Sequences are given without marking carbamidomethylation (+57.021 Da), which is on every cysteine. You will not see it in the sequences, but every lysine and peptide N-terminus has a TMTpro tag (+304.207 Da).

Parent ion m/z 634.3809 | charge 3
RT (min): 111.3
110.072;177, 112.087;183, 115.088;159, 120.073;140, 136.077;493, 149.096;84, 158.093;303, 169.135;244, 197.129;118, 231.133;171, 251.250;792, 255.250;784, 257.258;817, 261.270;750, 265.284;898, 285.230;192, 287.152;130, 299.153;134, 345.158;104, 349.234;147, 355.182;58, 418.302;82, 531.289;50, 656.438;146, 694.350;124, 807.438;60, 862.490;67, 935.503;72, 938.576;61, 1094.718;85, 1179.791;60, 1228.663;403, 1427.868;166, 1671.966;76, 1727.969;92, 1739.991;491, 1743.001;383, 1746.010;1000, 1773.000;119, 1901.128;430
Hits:
- LVRPPVQIYGIEGR	0.99
Modified residues: only the fixed ones | Elemental formula: C81[13C]7H146N22[15N]2O22 | Calculated monoisotopic mass: 1900.1219 Da | Precursor mass error: -0.5 ppm | Share of listed intensity explained: 24% | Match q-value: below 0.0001 | Observed mass: 1900.121 Da | Stretches of unproven order: V2-R3, P4-V6, I11-R14
What each peak is:
531.289  y5
694.350  y6
807.438  y7
935.503  y8
1228.663  y11
418.302  b1
1094.718  b7
1427.868  b10
158.093  y1-NH3
656.438  b3-NH3
1901.128  p
112.087  imm R-NH3
136.077  imm Y

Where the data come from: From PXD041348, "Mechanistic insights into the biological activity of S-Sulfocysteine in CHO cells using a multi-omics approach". The biological source of the sample is Cricetulus griseus. Experimental condition: run type: fraction series; strain: CHO-K1 GS; material: cells; extract: tryptic peptides, high pH reversed-phase fraction; fraction: fraction 4. The peptides result from digestion with trypsin. The peptides were measured on timsTOF Pro.